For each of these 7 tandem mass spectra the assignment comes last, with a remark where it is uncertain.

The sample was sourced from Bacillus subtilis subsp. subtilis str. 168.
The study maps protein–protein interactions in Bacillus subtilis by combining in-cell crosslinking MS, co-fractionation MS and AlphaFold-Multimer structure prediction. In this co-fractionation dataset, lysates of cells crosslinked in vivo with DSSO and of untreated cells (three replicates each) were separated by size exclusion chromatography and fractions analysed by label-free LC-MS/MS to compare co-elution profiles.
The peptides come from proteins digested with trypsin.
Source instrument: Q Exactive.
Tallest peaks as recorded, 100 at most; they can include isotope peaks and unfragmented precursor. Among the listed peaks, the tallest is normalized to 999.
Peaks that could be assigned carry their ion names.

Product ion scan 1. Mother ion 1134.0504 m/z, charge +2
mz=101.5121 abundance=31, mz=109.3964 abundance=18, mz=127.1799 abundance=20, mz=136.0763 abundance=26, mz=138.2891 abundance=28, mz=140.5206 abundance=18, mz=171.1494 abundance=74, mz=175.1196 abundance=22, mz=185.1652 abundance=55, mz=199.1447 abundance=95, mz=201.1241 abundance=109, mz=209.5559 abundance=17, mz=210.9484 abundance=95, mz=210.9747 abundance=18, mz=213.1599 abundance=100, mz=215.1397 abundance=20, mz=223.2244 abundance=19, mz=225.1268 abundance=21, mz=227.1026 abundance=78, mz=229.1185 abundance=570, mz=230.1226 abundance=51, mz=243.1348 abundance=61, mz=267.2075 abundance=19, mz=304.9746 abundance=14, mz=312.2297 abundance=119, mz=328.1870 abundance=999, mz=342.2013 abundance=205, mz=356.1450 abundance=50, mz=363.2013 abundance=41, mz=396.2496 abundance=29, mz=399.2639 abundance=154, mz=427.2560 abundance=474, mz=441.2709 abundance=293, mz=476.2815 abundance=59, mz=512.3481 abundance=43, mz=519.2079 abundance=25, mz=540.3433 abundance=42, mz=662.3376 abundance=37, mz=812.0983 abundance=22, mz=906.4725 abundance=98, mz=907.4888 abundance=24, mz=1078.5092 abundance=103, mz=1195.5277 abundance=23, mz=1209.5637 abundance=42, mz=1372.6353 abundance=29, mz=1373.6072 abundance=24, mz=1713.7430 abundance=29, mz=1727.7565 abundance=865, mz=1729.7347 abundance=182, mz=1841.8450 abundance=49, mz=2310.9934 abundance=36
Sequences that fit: no reliable match

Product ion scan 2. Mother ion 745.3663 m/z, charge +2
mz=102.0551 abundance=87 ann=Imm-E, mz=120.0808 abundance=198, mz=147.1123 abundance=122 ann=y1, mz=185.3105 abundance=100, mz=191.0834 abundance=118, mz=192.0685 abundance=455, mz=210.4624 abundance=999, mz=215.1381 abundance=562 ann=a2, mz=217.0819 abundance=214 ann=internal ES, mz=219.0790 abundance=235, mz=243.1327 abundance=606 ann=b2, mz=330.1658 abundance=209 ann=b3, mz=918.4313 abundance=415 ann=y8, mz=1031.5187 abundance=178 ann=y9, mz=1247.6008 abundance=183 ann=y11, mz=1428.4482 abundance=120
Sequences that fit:
1. IESEIAE[Methyl]LEGEEK, probability 0.10
2. IESEIAELE[Methyl]GEEK, probability 0.10
3. IESEIAELEGEE[Methyl]K, probability 0.10
4. IESEIAELEGE[Methyl]EK, probability 0.10
5. none of these, probability 0.60
Localization is not certain.

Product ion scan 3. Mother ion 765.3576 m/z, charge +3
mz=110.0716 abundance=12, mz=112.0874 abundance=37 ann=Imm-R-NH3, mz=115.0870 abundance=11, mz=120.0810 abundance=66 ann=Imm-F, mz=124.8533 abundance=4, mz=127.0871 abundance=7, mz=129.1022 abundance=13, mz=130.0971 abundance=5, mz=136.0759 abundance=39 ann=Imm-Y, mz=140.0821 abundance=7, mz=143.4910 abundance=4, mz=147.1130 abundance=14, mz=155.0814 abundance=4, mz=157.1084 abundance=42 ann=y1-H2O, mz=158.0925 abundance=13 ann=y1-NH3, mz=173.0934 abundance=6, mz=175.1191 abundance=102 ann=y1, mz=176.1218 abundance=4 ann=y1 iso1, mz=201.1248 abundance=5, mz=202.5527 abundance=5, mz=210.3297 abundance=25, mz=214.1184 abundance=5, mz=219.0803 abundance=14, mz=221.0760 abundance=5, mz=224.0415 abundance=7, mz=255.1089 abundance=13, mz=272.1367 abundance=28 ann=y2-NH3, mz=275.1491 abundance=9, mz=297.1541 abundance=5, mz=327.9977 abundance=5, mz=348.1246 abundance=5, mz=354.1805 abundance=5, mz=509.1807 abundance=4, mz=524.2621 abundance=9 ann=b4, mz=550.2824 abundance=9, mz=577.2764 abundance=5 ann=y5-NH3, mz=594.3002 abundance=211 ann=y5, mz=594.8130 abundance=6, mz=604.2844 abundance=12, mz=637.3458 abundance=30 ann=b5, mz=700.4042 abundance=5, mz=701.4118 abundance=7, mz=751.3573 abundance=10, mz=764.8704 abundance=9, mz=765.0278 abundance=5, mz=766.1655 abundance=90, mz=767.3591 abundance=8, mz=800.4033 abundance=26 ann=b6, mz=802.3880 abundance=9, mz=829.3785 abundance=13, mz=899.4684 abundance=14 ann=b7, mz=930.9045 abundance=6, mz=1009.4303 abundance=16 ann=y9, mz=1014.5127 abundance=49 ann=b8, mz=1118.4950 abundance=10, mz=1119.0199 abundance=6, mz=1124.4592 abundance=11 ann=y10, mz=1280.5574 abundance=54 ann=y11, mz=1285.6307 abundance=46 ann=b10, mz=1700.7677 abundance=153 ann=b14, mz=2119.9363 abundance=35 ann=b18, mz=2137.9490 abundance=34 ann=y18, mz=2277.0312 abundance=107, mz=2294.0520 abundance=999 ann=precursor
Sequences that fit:
1. RYGFIYVDRDNEGN[Deamidated]GTFNR, probability 0.98
Matched intensity: 80%; Cleavages seen: 10 of 18

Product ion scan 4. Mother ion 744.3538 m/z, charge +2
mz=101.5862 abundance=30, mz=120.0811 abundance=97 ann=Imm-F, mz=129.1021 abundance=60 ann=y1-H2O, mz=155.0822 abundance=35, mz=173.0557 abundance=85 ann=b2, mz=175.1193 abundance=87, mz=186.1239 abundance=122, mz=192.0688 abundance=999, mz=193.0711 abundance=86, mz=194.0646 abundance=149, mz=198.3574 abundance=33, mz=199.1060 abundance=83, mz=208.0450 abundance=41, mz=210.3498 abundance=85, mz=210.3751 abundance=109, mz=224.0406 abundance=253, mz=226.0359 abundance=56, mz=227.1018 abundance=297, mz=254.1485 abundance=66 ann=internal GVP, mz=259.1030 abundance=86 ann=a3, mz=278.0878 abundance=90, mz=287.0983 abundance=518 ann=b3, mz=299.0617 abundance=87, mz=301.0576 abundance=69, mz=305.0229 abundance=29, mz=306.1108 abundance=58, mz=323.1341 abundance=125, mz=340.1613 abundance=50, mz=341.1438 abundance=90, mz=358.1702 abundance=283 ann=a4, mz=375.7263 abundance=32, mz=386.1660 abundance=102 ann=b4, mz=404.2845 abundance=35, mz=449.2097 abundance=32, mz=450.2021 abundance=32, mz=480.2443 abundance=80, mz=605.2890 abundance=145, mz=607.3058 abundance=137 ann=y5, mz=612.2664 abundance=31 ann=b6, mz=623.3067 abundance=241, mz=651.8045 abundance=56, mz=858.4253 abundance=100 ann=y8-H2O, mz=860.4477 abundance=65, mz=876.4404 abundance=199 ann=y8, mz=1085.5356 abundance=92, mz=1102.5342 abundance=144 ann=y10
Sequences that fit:
1. GDNVPEP[Oxidation]GVPESFK, probability 0.35
2. none of these, probability 0.65

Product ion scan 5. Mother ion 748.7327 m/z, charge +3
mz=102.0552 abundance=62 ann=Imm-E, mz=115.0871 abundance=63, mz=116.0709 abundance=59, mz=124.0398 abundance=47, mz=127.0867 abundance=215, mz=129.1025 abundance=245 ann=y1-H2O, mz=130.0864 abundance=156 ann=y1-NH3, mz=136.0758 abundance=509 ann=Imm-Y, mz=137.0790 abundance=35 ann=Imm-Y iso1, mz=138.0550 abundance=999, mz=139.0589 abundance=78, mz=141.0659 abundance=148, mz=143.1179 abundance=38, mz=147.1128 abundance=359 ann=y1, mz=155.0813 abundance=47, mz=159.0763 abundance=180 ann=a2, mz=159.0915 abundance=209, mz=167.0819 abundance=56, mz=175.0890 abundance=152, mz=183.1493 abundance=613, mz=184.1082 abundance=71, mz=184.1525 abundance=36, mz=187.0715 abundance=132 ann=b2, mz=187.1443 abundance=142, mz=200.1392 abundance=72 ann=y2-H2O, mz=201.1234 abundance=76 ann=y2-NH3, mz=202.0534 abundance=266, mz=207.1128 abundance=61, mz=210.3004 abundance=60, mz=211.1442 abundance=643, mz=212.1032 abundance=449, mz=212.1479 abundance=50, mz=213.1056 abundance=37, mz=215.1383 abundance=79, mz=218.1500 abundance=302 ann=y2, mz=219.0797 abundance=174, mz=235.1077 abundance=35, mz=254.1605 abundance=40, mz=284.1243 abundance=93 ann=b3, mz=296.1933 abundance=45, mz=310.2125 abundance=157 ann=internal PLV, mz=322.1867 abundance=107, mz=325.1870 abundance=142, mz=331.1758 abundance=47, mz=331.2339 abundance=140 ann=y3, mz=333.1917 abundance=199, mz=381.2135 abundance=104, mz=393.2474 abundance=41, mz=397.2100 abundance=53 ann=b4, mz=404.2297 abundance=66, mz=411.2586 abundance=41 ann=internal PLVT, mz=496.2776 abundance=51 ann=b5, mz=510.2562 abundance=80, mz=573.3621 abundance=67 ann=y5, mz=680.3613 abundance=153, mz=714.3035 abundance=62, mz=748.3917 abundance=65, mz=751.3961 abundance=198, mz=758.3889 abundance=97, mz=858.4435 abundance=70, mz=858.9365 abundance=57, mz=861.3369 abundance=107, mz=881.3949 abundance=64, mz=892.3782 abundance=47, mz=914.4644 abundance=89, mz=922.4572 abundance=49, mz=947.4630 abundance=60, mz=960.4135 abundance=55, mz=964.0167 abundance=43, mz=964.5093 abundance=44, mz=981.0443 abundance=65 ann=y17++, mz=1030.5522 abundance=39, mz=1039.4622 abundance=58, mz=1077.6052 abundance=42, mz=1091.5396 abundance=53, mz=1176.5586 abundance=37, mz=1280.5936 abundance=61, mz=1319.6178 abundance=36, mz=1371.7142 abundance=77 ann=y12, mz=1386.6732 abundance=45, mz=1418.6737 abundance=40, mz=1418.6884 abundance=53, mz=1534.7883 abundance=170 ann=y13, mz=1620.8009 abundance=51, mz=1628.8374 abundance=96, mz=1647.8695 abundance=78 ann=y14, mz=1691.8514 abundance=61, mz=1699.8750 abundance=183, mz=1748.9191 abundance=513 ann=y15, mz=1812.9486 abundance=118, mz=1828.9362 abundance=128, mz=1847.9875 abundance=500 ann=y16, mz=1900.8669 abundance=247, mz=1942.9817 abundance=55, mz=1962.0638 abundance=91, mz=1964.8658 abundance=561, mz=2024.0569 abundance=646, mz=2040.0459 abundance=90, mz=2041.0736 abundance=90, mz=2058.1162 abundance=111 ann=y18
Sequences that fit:
1. GEPLVTLYANRENVDE[Methyl]VIAK, probability 0.85
2. none of these, probability 0.15
Matched intensity: 30%; Cleavages seen: 11 of 19

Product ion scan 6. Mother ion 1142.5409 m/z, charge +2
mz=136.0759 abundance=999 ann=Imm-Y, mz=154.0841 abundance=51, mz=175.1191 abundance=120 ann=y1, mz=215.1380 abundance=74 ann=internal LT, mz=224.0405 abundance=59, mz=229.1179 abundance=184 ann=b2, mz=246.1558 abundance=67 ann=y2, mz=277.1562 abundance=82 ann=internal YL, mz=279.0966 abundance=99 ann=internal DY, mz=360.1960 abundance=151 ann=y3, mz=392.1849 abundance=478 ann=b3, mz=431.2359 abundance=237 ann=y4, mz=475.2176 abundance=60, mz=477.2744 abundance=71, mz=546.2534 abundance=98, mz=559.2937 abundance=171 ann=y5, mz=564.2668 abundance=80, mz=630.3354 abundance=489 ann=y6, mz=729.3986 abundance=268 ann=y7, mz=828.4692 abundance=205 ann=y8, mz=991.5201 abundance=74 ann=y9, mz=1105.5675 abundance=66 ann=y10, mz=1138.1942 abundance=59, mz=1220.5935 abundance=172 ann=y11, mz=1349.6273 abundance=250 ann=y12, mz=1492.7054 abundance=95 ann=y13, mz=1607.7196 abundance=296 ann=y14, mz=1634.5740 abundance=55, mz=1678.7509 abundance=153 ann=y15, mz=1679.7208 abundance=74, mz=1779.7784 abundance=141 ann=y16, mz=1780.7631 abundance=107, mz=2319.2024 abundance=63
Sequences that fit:
1. IDYLTADE[Methyl]EDNYVVAQANAR, probability 0.80
2. IDYLTADEE[Methyl]DNYVVAQANAR, probability 0.05
3. none of these, probability 0.15
Localization is not certain.

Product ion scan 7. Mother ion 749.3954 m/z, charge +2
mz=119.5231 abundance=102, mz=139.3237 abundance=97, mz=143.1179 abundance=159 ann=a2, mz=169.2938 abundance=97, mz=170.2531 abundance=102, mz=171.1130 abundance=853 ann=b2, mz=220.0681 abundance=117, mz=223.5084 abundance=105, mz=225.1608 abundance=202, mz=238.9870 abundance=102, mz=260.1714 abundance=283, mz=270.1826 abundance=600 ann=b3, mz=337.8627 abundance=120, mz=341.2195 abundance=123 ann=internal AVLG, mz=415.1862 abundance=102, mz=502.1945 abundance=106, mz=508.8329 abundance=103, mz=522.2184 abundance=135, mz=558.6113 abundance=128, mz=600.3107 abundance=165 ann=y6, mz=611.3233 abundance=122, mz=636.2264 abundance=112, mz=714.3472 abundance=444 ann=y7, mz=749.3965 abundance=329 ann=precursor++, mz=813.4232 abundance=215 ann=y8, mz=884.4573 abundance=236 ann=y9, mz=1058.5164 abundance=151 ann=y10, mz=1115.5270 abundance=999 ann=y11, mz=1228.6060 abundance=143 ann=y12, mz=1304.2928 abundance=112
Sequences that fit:
1. VAVLGC[+71.0371]AVNGPGE[+14.0157]AR, probability 0.25
2. VAVLGC[+71.0371]AVNGPGEAR[+14.0157], probability 0.15
3. none of these, probability 0.60
Localization is not certain.